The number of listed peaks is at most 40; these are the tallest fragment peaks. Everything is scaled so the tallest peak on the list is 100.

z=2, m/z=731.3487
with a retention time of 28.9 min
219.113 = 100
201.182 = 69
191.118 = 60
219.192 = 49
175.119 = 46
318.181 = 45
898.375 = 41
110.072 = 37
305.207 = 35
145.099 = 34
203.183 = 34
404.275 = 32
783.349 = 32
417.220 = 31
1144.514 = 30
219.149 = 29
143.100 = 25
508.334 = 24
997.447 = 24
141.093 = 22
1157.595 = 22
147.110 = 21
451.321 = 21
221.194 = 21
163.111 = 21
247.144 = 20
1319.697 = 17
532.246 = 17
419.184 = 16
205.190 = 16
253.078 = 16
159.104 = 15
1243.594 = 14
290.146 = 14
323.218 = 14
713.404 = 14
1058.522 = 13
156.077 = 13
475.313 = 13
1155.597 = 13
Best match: AFVFVDNHDNQR - almost certain
Formula: C64H92N20O20
Error: +2.2 ppm
Matched intensity: 45%
Bonds covered: 8 of 11
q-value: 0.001
Residues whose order the peaks leave open: A1-F2, N7-H8, N10-Q11
Matched peaks: 110.072 -> imm. H; 175.119 -> y1+; 191.118 -> a2+; 219.113 -> b2+; 219.149 -> FV-CO internal; 247.144 -> FV internal; 318.181 -> b3+; 417.220 -> y3+; 532.246 -> y4+; 783.349 -> y6+; 898.375 -> y7+; 997.447 -> y8+; 1144.514 -> y9+

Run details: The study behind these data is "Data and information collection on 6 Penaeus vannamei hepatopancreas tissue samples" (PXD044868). The sample material stems from Penaeus vannamei. The sample: material: hepatopancreas; treatment: white spot syndrome virus infection; time: 12 h post infection. The digestion used trypsin. Instrument: Q Exactive HF.